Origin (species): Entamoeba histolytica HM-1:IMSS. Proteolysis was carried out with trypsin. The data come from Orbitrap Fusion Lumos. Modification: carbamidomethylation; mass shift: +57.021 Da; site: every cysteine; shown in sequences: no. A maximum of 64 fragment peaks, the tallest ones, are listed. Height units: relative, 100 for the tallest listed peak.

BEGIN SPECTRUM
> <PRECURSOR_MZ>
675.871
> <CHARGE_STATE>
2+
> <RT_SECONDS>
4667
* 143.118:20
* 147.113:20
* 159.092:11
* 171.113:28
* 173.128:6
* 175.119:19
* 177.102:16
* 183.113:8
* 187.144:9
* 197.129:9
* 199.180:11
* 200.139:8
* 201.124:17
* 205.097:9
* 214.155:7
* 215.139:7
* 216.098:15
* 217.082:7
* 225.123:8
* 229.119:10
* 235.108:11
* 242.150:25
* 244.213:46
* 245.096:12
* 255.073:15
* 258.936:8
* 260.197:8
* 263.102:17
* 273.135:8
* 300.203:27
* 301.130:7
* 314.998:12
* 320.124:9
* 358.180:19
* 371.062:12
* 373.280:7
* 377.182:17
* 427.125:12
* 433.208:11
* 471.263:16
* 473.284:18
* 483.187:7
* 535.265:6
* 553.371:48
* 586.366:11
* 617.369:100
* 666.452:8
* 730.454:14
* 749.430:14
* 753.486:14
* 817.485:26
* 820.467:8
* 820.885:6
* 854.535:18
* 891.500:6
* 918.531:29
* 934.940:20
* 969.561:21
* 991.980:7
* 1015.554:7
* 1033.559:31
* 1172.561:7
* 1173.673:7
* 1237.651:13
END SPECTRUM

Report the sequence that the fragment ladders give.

Neutral precursor mass: 1349.727 Da, from m/z 675.871 at charge 2+.

In the y series, reading runs from the C-terminus and begins at water plus a proton (19.018):
y1 147.113: +128.095 = K
y2 260.197: +113.084 = L/I
y3 373.280: +113.083 = L/I
y5 617.369: +244.089 = a gap that may be D + E, or M(+15.99) + P (this step gives no order)
y6 730.454: +113.085 = L/I
y7 817.485: +87.031 = S
y8 918.531: +101.046 = T
y9 1033.559: +115.028 = D
y11 1237.651: +204.092 = a gap that may be F + G (this step gives no order)
Last y -> MH+ (whole peptide): 113.08 = L/I

Reading the b ions from the N-terminus, with a proton (1.007) as the start:
b2 171.113: +170.106 = a gap that may be A + V, or G + L/I (this step gives no order)
b4 433.208: +262.095 = a gap that may be D + F, or M + M (this step gives no order)

Across the two ladders, b 171.113 to the complement of y 1237.651: 57.02 = G
Across the two ladders, b 171.113 to the complement of y 1033.559: 147.07 = F

Sequence with mass gaps: LGFDTSL[244.089]LLK. Read L as L or I.

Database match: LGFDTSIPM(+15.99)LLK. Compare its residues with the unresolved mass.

- PM(+15.99): calculated 244.088, observed 244.089
The peptide's calculated mass is 1349.726 Da.

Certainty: 99%
Ions assigned: 617.37 [y5]; 553.37 [y5-CH4SO]; 1033.56 [y9]; 918.53 [y8]; 171.11 [b2]; 817.49 [y7]; 969.56 [y9-CH4SO]; 147.11 [y1]; 143.12 [a2]; 358.18 [int IPM(+15.99)]; 854.54 [y8-CH4SO]; 471.26 [int IPM(+15.99)L]; 753.49 [y7-CH4SO]; 730.45 [y6]; 1237.65 [y11]; 433.21 [b4]; 320.12 [int GFD]; 666.45 [y6-CH4SO]; 260.20 [y2]; 1015.55 [y9-H2O]; 373.28 [y3]